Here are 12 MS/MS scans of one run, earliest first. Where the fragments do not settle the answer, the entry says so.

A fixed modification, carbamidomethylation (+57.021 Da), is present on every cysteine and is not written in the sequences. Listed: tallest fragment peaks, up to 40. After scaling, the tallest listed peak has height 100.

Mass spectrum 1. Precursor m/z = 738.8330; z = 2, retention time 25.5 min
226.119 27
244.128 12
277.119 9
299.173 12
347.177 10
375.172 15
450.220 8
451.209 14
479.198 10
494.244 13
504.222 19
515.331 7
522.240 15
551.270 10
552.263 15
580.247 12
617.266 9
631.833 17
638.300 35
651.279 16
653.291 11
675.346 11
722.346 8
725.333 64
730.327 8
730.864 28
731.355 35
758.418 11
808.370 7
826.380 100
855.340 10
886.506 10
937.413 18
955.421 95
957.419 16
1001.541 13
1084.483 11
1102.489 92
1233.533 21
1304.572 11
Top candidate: no peptide assigned

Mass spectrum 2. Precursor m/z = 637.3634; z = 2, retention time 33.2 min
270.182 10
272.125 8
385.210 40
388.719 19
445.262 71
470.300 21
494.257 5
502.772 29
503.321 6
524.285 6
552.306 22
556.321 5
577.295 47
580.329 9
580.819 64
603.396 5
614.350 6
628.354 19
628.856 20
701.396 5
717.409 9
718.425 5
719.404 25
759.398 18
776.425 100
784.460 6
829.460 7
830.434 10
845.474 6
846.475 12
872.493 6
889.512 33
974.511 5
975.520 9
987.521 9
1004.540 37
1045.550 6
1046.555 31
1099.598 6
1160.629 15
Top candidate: unidentified

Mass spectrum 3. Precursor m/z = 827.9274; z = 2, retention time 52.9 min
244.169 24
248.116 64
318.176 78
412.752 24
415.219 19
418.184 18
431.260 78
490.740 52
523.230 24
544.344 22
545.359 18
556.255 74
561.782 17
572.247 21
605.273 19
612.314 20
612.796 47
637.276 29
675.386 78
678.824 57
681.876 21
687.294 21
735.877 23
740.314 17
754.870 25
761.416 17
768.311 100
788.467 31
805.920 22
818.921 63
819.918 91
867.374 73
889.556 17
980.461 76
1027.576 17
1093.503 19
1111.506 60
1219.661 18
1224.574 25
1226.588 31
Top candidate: QHST[-18.0106]SNMVIMLIGNK
Chance of being right: 50%
Not ruled out: QHS[-18.0106]TSNMVIMLIGNK - 35%
Ions assigned (first sequence):
768.31	b7
318.18	y3
431.26	y4
675.39	y6
980.46	b9
556.26	b10²⁺
867.37	b8
248.12	b2-H2O
818.92	precursor-H2O²⁺
1111.51	b10
490.74	b9²⁺
612.80	b11²⁺
788.47	y7
637.28	b6
754.87	b14²⁺
1224.57	b11
523.23	b5
544.34	y5
1093.50	b10-H2O
1219.66	y11
418.18	b4-H2O
740.31	a7

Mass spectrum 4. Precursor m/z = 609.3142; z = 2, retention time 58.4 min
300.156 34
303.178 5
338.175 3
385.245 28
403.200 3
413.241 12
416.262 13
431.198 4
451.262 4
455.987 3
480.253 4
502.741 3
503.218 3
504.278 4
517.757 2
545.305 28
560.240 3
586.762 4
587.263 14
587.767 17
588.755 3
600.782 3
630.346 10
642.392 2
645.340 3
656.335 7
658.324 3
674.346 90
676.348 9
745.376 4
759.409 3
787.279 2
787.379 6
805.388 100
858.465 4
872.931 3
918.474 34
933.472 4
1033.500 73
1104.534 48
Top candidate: unknown

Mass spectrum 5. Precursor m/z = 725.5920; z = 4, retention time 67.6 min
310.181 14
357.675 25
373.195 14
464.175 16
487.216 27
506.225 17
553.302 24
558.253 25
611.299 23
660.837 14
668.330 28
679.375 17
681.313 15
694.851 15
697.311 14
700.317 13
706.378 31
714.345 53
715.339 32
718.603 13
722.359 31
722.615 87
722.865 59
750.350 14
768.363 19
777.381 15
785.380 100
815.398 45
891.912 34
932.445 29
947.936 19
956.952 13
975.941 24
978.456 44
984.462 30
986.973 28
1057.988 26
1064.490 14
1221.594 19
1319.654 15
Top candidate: NLKDEDTLGQNDAYVELYFDKDYK as its M+3 isotope
Chance of being right: 55%
Not ruled out: N[+0.9840]LKDEDTLGQNDAYVELYFDKDYK as its M+2 isotope - 25%
Ions assigned (first sequence):
815.40	y6
978.46	y7
891.91	y14²⁺
715.34	b6
984.46	y16²⁺
668.33	y5
975.94	y16-NH3²⁺
553.30	y4
768.36	y12-H2O²⁺
506.23	internal-FDKD
777.38	y12²⁺
1319.65	y10
310.18	y2
697.31	b6-H2O

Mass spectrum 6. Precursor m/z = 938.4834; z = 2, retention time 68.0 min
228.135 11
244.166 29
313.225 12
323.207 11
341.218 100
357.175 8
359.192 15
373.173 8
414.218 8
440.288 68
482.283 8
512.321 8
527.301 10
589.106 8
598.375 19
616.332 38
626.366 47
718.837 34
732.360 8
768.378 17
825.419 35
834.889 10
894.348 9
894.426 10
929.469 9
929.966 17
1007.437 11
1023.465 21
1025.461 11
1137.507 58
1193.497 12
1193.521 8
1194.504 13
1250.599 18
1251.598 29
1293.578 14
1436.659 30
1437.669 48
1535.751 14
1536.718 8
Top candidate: not identified

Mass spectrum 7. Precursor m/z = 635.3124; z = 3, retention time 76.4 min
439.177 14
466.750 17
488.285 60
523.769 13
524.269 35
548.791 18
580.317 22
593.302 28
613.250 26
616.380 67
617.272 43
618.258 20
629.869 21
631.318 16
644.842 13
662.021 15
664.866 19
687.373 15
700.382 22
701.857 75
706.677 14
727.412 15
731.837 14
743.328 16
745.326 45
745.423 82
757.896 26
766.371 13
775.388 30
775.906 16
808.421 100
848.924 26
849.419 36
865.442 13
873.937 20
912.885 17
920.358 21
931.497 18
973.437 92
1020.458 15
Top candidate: unassigned

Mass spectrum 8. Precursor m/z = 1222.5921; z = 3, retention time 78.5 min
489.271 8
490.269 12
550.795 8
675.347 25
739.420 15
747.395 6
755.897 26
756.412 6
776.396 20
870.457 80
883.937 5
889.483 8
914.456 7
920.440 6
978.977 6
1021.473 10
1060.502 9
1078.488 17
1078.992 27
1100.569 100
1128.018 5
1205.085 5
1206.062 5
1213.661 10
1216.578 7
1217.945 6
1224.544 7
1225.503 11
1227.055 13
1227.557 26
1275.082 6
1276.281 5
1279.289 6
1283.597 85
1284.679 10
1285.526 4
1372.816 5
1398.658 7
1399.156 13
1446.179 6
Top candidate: no confident match

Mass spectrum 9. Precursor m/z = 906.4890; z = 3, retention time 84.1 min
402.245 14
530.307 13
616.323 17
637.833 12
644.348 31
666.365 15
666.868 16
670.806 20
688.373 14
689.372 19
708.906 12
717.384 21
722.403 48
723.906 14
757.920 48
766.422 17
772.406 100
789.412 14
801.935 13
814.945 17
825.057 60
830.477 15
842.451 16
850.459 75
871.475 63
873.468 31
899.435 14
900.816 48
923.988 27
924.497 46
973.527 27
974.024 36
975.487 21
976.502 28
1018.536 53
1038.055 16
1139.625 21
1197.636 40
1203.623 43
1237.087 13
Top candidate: VPQN[+0.9840]GIRPPGIEALANAFVQNQNLR
Chance of being right: 80%
Not ruled out: VPQ[+0.9840]NGIRPPGIEALANAFVQNQNLR - 5%
Ions assigned (first sequence):
772.41	y6
850.46	b17²⁺
871.48	y7
1018.54	y8
722.40	b14²⁺
757.92	b15²⁺
900.82	precursor-NH3³⁺
924.50	b18²⁺+i
1203.62	y10
974.02	b19²⁺+i
873.47	y24³⁺
644.35	y5
923.99	b18²⁺
973.53	b19²⁺
1139.63	y21²⁺
766.42	b7
814.95	b16²⁺
842.45	y15-NH3²⁺
402.25	y3
530.31	y4
637.83	y11²⁺

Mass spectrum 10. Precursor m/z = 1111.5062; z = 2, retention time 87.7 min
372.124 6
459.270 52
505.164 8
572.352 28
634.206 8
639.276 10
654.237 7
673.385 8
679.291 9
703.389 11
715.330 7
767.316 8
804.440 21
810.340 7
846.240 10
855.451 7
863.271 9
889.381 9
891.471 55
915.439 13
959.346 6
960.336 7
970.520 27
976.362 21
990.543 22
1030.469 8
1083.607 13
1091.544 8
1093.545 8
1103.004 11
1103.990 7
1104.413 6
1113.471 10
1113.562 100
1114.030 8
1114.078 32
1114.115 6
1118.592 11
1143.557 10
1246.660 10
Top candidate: [+27.9949]-EGEM[+15.9949]EENLQQVSTMIGNLR
Chance of being right: 80%
Ions assigned:
891.47	y8
459.27	y4
572.35	y5
990.54	y9
804.44	y7
976.36	b8
703.39	y6
1103.00	precursor-NH3²⁺
1118.59	y10
1246.66	y11
846.24	b7-NH3
863.27	b7
1104.41	b9

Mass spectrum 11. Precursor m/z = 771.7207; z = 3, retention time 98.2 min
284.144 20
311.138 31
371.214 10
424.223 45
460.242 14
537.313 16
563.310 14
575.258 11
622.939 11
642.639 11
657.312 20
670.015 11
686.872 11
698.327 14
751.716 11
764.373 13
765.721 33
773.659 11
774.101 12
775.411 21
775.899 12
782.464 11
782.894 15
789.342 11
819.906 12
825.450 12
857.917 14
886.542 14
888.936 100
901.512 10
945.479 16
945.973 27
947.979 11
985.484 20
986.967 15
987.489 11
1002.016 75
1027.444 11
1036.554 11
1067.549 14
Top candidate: YFILPDSLPLDTLLVDDTPK, carrying a calcium ion in place of two protons (+37.947 Da) at an undetermined site
Chance of being right: 40%
Ions assigned:
888.94	y16²⁺
1002.02	y18²⁺
424.22	b3
765.72	precursor-H2O³⁺
311.14	b2
945.97	y17²⁺+i
657.31	y6-NH3
945.48	y17²⁺
537.31	b4
782.89	y14²⁺
460.24	y4

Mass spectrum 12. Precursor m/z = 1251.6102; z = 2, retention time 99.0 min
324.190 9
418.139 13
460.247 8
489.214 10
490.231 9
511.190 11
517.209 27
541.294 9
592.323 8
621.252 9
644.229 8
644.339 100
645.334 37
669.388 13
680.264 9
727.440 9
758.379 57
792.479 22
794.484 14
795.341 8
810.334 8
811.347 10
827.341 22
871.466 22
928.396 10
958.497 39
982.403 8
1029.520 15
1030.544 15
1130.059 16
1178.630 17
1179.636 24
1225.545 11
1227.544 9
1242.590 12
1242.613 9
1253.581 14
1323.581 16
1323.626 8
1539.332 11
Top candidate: NMGDVYFTALDFVASLNPSSSPR[+14.0157]
Chance of being right: 85%
Precursor error: +6.5 ppm
Intensity explained: 50%
Bonds covered: 11 of 22
Order taken from the database: N1-D4, A9-D11, F12-A14, P18-S19, S20-R23
Ions assigned:
644.34	y6
758.38	y7
958.50	y9
517.21	b5
871.47	y8
827.34	b7
418.14	b4
1242.59	precursor-H2O²⁺
928.40	b8
489.21	a5
680.26	b6
1227.54	b11
982.40	b9-NH3
460.25	y4

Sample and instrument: Organism: Adineta vaga. Sample details: material: whole animal soluble protein extract. Digested with trypsin. Spectrometer: timsTOF Pro.